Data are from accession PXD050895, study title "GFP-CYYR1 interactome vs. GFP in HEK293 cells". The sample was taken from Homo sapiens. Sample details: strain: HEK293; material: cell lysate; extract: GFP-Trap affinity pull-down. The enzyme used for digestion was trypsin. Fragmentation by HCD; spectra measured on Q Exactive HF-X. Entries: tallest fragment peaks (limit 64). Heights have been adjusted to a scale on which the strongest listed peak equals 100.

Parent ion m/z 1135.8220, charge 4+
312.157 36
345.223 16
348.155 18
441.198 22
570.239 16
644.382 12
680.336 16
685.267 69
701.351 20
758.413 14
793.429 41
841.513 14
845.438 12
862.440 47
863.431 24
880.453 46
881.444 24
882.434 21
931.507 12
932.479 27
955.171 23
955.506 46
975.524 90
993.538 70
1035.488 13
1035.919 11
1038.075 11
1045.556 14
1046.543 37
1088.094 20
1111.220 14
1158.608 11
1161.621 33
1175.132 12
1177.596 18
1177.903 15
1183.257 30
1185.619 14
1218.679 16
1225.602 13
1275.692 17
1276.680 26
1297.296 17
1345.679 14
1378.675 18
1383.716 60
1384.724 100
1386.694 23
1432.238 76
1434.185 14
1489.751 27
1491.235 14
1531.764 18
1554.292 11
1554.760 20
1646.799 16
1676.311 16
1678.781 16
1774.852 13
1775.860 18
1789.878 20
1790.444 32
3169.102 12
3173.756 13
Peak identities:
  931.507 y15++
  1088.094 y18++ +TVL
  1161.621 y19++ +F
  1275.692 y21++ +DI
  1383.716 y23++ +SE
  1432.238 y24++ +P
  955.171 y24+++
  1489.751 y25++ +D
  1554.292 y26++ +E
  1676.311 y28++ +DE
  1183.257 y30+++ +PV
  680.336 b6+
  793.429 b7+ +L
  880.453 b8+ +S
  993.538 b9+ +I
  1774.852 b16+
  1378.675 b36+++
  862.440 b8-H2O+
  863.431 b8-NH3+
  975.524 b9-H2O+
  312.157 internal PVD
  441.198 internal PVDE
  570.239 internal PVDEE
  685.267 internal PVDEED
  955.506 y24+++ 13C
  1775.860 b16+ 13C
Assignment: ISHLNDLSIPVDEEDPSEDIFTVLTAEEKQRLEELQLFK
Confidence in the match: 0.90
PTMs: none
Elemental formula: C201H319N49O70
Precursor mass error: -7.0 ppm
Explained intensity: 55%
Order not fixed by the main ion series: I1-D6, P10-V11, D12-E13, S17-E18, D19-I20, T22-L24, T25-Q36, L37-K39